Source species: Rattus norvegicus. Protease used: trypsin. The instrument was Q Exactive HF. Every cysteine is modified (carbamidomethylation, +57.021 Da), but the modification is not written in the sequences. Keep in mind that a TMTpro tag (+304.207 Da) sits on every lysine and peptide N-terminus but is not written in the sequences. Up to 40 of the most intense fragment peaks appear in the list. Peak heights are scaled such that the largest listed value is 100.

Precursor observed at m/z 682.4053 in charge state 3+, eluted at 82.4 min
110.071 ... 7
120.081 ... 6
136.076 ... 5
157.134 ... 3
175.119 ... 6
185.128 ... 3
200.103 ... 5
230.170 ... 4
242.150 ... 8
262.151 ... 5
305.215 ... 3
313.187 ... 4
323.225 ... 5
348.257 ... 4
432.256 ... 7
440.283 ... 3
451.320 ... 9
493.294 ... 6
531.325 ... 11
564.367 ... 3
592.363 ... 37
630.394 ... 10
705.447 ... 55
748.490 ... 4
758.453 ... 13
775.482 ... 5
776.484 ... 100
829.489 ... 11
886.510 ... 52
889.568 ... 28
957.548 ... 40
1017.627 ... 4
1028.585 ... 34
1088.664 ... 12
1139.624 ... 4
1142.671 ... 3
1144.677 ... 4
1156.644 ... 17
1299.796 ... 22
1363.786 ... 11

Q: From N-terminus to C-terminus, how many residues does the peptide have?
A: Its length is 18 residues.

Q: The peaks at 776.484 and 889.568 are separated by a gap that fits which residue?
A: The step is 113.084; leucine or isoleucine (L/I) has residue mass 113.084 and matches it.

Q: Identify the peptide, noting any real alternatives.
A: STVLALQAAGAQVVAVSR
Confidence: 0.99

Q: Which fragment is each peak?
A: y1 (175.119), y2 (262.151), y4 (432.256), y5 (531.325), y6 (630.394), y7 (758.453), y8 (829.489), y9 (886.510), y10 (957.548), y11 (1028.585), y12 (1156.644), b2 (493.294), b3 (592.363), b4 (705.447), b5 (776.484), b6 (889.568), b7 (1017.627), b8 (1088.664), y12-NH3 (1139.624), b9-NH3 (1142.671), a3 (564.367), a5 (748.490), internal LA-CO (157.134), internal LA (185.128), internal QA (200.103), internal LQ (242.150), internal ALQ (313.187), tag ion (305.215)

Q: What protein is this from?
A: L-xylulose reductase (Dcxr, Q920P0), residues 22 to 39.

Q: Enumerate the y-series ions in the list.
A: y1, y2, y4, y5, y6, y7, y8, y9, y10, y11 and y12.